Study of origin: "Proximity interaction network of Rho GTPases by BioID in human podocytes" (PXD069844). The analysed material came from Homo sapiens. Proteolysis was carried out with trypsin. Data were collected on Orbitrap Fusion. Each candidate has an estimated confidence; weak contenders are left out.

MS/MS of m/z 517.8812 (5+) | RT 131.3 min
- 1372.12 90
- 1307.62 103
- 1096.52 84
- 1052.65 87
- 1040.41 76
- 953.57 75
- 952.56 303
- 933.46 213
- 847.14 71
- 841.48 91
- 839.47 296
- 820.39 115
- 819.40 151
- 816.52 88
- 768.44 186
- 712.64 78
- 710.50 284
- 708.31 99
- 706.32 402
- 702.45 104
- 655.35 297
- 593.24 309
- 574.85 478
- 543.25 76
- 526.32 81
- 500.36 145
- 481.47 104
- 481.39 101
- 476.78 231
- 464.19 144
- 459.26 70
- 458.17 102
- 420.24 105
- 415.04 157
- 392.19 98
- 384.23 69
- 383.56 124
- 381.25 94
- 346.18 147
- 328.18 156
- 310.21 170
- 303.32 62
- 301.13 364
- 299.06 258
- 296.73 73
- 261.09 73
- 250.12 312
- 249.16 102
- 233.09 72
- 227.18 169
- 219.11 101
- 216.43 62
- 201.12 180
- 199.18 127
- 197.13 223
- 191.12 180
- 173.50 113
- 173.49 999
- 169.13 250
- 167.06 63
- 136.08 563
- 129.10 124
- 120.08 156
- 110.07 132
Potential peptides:
1) YHYELLNYIDLPVLAIHGK[+58.0055]QK - moderate, 70%
Neutral mass: 2584.370 Da
Explained peaks:
110.07,imm H
129.10,y1-H2O+
136.08,imm Y
169.13,internal-PV-CO
197.13,internal-PV
199.18,internal-LL-CO
227.18,internal-LL
301.13,b2+
310.21,internal-LPV
328.18,y5++
381.25,internal-PVLA
383.56,y10+++
420.24,y7++
464.19,b3+
476.78,y8++
526.32,y9++
574.85,y10++
593.24,b4+
655.35,y5+
706.32,b5+
768.44,y6+
819.40,b6+
839.47,y7+
933.46,b7+
952.56,y8+
1096.52,b8+